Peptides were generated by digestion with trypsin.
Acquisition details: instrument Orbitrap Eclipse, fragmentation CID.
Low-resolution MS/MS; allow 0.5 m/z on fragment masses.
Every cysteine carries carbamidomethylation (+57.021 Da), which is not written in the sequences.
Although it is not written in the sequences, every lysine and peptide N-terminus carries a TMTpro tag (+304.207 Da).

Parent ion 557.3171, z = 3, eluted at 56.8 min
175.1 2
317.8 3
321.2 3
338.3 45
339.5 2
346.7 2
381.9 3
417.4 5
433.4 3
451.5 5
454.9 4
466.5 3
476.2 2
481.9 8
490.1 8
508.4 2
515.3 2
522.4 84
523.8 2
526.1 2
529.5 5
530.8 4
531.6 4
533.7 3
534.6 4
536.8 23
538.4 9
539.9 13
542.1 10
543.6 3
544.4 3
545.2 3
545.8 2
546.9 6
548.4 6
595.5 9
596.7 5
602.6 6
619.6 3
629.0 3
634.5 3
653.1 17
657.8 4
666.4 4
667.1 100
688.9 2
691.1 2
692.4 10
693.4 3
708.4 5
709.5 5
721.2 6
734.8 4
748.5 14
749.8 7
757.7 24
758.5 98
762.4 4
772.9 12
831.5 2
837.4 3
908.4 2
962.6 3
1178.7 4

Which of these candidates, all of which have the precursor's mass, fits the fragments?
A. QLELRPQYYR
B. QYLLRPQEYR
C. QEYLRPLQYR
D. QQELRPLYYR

Answer: B (QYLLRPQEYR). Per candidate, the matched b and y ions number 8 for A, 14 for B, 9 for C and 6 for D.

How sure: 99%
Explained peaks:
175.1: y1
338.3: y2
595.5: y4
692.4: y5
619.6: y9++
433.4: b1
709.5: b3
490.1: b5++
602.6: b7++
667.1: b8++
748.5: b9++
693.4: y5 isotope